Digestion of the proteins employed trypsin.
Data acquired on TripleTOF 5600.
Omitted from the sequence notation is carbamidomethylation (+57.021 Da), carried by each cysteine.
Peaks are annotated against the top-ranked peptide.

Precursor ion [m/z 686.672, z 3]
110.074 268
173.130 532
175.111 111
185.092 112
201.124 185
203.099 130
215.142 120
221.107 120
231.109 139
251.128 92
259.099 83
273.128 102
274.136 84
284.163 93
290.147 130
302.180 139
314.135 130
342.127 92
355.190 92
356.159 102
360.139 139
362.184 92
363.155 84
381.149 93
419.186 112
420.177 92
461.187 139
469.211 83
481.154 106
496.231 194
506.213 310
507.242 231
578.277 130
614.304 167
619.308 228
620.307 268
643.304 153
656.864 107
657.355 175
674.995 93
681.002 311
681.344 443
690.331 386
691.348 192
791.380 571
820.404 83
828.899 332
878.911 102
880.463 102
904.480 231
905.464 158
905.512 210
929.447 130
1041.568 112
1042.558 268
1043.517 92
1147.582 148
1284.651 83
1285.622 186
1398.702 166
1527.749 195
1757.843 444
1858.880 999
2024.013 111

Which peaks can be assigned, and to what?
y(2) +RD 290.15, y(3) +E 419.19, y(4) +S 506.21, y(5) +I 619.31, y(6) +A 690.33, y(7) +T 791.38, y(8) +L 904.48, y(15) 2+ 878.91, y(16) 2+ +T 929.45, b(2) +SL 201.12, b(15) 2+ 820.40, b(3)-H2O 284.16, b(6)-H2O 643.30, a(2) 173.13, parent-NH3 3+ 681.00, TEE-H2O internal 342.13, TEE internal 360.14, DQH internal 381.15, TTEE internal 461.19, H immonium 110.07

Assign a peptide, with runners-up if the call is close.
SLTTEEIDQHLTAISERD
P(correct): 99%